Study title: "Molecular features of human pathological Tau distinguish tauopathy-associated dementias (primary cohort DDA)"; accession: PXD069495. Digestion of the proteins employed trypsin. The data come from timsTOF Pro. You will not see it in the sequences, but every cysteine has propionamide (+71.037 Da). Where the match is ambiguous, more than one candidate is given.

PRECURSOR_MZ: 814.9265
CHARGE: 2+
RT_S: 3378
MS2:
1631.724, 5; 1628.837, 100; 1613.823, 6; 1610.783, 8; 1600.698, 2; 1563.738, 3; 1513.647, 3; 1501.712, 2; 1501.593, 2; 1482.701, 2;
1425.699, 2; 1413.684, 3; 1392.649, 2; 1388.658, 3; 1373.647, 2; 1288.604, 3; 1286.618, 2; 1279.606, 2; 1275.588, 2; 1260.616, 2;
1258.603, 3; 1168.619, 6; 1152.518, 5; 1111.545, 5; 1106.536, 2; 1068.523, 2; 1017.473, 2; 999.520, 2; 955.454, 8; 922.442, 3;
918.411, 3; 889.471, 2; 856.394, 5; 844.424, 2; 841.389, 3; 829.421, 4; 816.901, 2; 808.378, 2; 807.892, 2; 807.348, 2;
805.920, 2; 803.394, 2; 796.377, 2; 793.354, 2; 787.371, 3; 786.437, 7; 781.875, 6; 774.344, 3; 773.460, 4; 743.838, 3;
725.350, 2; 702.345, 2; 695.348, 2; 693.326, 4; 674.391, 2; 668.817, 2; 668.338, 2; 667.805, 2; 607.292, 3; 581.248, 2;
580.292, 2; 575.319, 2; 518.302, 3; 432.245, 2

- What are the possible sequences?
  1. KIEFGVVYSCVEGK - high, 99%

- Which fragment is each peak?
  432.245 → y4
693.326 → y6 +SC
856.394 → y7 +Y
955.454 → y8 +V
1111.545 → y10 +GV
1258.603 → y11 +F
518.302 → b4
575.319 → b5 +G
674.391 → b6 +V
773.460 → b7 +V
1425.699 → b12
1482.701 → b13 +G
805.920 → p-18(2+)
1628.837 → p

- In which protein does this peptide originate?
  Inositol monophosphatase 1 (IMPA1, P29218), residues 116 to 129.

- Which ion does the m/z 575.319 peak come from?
  At m/z 575.319 the ion is b5, which denotes the first 5 residues (KIEFG), charge 1+.